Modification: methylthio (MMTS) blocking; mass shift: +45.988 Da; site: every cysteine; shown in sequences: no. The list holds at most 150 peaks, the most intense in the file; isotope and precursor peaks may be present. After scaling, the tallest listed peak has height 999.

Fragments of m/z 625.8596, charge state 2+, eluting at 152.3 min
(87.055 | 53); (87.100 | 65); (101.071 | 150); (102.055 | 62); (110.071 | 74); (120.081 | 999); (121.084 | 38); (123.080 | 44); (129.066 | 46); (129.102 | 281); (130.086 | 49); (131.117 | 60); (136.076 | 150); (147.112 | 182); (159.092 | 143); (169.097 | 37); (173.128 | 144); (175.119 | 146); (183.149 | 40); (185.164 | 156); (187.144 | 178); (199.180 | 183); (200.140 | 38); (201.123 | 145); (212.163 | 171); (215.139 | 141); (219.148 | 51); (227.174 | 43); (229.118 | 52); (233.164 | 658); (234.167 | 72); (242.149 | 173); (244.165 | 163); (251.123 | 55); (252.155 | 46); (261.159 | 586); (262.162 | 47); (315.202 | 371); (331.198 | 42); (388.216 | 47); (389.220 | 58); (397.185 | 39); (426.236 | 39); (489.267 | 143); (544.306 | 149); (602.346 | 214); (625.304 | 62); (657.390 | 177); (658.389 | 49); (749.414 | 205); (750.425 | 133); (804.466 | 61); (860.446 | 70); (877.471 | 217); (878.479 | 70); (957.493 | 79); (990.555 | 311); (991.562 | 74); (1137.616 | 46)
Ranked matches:
#1 LFLQFLTGSPK	firm, 99%
Mods: none | Molecular formula: C61H95N13O15 | Share of listed intensity explained: 62% | Cleavages seen: 10 of 10 | Source protein: Ubiquitin fusion degradation protein 4 (UFD4, P33202) | Species: Saccharomyces cerevisiae | Observed mass: 1249.705 Da
Fragment annotation: imm Q (101.071), imm F (120.081), imm F isotope (121.084), y1-H2O (129.102), y1-NH3 (130.086), y1 (147.112), internal LT-CO (187.144), internal LT (215.139), a2 (233.164), a2 isotope (234.167), internal LQ (242.149), y2 (244.165), b2 (261.159), b2 isotope (262.162), y3 (331.198), y4 (388.216), y5 (489.267), y6 (602.346), y7 (749.414), y8-NH3 (860.446), y8 (877.471), y8 isotope (878.479), y9 (990.555), y9 isotope (991.562), y10 (1137.616)

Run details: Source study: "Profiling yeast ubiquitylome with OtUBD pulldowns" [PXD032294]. This sample is of Saccharomyces cerevisiae origin. Recorded for this sample: material: whole cell lysate, affinity pulldown eluate; medium: YPD; time: mid-exponential phase. The digesting enzyme was trypsin. Acquisition was done on Q Exactive.